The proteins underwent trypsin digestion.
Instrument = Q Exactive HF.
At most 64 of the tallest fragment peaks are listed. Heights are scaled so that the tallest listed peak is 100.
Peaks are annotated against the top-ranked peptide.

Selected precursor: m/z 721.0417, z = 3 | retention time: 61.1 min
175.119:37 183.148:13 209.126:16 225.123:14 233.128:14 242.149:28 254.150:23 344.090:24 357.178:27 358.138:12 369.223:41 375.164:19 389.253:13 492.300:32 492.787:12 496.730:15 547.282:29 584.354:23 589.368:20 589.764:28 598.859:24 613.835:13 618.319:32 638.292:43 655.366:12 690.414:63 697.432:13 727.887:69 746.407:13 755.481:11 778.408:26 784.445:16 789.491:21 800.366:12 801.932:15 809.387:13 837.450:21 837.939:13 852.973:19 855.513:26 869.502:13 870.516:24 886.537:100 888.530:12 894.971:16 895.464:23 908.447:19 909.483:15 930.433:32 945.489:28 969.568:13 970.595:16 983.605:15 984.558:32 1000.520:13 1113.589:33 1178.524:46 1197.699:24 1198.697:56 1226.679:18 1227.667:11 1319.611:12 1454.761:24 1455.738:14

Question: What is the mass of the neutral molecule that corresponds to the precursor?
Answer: Multiplying (m/z − 1.00728) by 3 gives a neutral mass of 2160.103 Da.

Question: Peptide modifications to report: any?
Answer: Yes (N-ethylmaleimide on C1).

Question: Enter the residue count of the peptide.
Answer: 18 amino acid residues.

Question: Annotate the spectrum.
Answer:
886.54 y8
690.41 y6
1178.52 b9
638.29 b10^2+
175.12 y1
492.30 y9^2+
589.76 b9^2+
344.09 b2
789.49 y7
589.37 y5
852.97 y15^2+
784.45 y14^2+
496.73 b7^2+
389.25 y3
869.50 y8-NH3

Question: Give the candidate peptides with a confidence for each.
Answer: C[+125.0477]DLHRLEEGPPVTTVLTR, probability 0.99